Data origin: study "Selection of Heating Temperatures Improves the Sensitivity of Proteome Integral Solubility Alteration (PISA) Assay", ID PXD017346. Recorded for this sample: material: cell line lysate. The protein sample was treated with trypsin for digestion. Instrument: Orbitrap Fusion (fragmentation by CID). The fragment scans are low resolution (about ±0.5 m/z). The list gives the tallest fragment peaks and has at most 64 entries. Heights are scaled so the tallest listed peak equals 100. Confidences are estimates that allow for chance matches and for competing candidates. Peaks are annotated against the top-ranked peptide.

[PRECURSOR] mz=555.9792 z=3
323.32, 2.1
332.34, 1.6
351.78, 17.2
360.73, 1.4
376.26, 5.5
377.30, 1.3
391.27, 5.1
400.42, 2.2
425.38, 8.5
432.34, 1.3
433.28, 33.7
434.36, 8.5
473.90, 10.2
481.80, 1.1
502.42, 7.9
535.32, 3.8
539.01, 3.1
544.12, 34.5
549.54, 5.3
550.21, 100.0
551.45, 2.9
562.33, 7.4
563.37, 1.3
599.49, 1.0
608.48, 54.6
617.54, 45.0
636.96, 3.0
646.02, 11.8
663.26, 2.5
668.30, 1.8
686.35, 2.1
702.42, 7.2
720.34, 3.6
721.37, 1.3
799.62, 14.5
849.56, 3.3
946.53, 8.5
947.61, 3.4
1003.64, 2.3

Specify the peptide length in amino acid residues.
Peptide length = 12 residues.

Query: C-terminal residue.
Lysine [K].

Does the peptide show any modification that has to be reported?
Affirmative: a TMT 6/10/11-plex tag on the N-terminus and a TMT 6/10/11-plex tag on K12.

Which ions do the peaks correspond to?
ion	m/z
y1	376.26
y1 iso1	377.30
b6-H2O(2+)	391.27
b6(2+)	400.42
y6-H2O(2+)	425.38
y2	433.28
b7(2+)	473.90
b9-H2O(2+)	544.12
precursor-H2O(3+)	550.21
y3	562.33
y3 iso1	563.37
b10-H2O(2+)	608.48
b10(2+)	617.54
b11-H2O(2+)	636.96
b11(2+)	646.02
y4	663.26
b5	686.35
y5-H2O	702.42
y5	720.34
y5 iso1	721.37
b6	799.62
y6-H2O	849.56
b7	946.53
b7 iso1	947.61
b8	1003.64

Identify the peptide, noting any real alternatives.
(tmt)-ANSPSLFGTEGK(tmt)
P(correct): 99%

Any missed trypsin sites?
It has none.

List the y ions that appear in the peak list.
y1, y2, y3, y4 and y5.

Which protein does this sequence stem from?
SH3 domain-containing kinase-binding protein 1 (SH3KBP1, Q96B97), residues 585 to 596.

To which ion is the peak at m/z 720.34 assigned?
Ion: y5. m/z: 720.34. Corresponds to the last 5 residues (GTEGK), charge 1+.